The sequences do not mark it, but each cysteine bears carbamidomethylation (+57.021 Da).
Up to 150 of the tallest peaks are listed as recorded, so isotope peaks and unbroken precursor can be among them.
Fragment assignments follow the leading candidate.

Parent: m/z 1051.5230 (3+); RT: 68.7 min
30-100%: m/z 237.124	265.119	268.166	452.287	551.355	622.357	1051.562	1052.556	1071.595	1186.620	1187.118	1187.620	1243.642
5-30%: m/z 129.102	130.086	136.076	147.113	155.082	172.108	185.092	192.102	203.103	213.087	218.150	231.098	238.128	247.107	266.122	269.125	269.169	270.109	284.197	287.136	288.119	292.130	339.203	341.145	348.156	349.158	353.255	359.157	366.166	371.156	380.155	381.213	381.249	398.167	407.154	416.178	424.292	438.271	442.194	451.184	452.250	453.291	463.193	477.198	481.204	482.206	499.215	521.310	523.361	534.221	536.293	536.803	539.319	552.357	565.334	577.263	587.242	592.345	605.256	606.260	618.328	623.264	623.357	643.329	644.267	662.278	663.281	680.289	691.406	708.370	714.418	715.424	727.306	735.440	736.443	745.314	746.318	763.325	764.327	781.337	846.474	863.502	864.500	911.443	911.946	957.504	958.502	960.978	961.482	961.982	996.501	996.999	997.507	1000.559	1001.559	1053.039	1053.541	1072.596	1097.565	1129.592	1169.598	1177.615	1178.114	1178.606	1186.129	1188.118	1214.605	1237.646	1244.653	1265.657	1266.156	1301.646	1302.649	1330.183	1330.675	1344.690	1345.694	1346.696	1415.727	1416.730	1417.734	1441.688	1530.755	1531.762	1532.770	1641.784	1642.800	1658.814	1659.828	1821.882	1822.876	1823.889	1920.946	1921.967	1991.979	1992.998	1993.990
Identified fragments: 147.113 [y1 +K], 218.150 [y2 +A], 381.213 [y3 +Y], 452.250 [y4 +A], 565.334 [y5 +L], 622.357 [y6 +G], 735.440 [y7 +I], 863.502 [y8 +Q], 1000.559 [y9 +H], 1071.595 [y10 +A], 1186.620 [y11 +N(+0.98)], 1243.642 [y12 +G], 1344.690 [y13 +T], 1415.727 [y14 +A], 708.370 [y14++], 1530.755 [y15 +D], 1658.814 [y16 +Q], 1821.882 [y17 +Y], 911.443 [y17++], 1920.946 [y18 +V], 960.978 [y18++], 1991.979 [y19 +A], 996.501 [y19++], 1265.657 [y25++], 265.119 [b2 +TY], 366.166 [b3 +T], 623.264 [b6 +EGA], 680.289 [b7 +G], 781.337 [b8 +T], 129.102 [y1-H2O], 130.086 [y1-NH3], 846.474 [y8-NH3], 1169.598 [y11-NH3], 1641.784 [y16-NH3], 1177.615 [y23-H2O++], 1178.114 [y23-NH3++], 247.107 [b2-H2O], 348.156 [b3-H2O], 477.198 [b4-H2O], 534.221 [b5-H2O], 605.256 [b6-H2O], 662.278 [b7-H2O], 763.325 [b8-H2O], 1214.605 [b13-H2O], 237.124 [a2], 155.082 [int(PG)], 203.103 [int(TE-CO)], 213.087 [int(TE-H2O)], 231.098 [int(TE)], 268.166 [int(PGL)], 270.109 [int(TEG-H2O)], 284.197 [int(GLI)], 287.136 [int(GAGT)], 288.119 [int(TEG)], 292.130 [int(YQ)], 359.157 [int(TEGA)], 381.249 [int(PGLI)], 407.154 [int(YQD)], 416.178 [int(QDAT)], 451.184 [int(YTEG)], 452.287 [int(PGLIA)], 551.355 [int(PGLIAV)], 136.076 [immonium Y], 238.128 [a2 iso1], 266.122 [b2 iso1], 269.169 [int(PGL) iso1], 349.158 [b3-H2O iso1], 453.291 [int(PGLIA) iso1], 552.357 [int(PGLIAV) iso1], 606.260 [b6-H2O iso1], 623.357 [y6 iso1], 663.281 [b7-H2O iso1], 736.443 [y7 iso1], 764.327 [b8-H2O iso1], 864.500 [y8 iso1], 911.946 [y17++ iso1], 961.482 [y18++ iso1], 961.982 [y18++ iso2], 996.999 [y19++ iso1], 997.507 [y19++ iso2], 1001.559 [y9 iso1], 1072.596 [y10 iso1], 1178.606 [y23-NH3++ iso1], 1187.620 [y11 iso1], 1244.653 [y12 iso1], 1266.156 [y25++ iso1], 1345.694 [y13 iso1], 1346.696 [y13 iso2], 1416.730 [y14 iso1], 1417.734 [y14 iso2], 1531.762 [y15 iso1], 1532.770 [y15 iso2], 1642.800 [y16-NH3 iso1], 1659.828 [y16 iso1], 1822.876 [y17 iso1], 1823.889 [y17 iso2], 1992.998 [y19 iso1], 1993.990 [y19 iso2]
Ranked matches:
1. TYTEGAGTPGLIAVYQDATGN(+0.98)AHQIGLAYAK (fair, 70%)
Neutral mass: 3151.547 Da

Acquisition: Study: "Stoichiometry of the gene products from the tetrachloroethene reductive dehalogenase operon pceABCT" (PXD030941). Sample origin: Dehalobacter restrictus. Digest: trypsin. Acquisition: HCD on Orbitrap Exploris 480.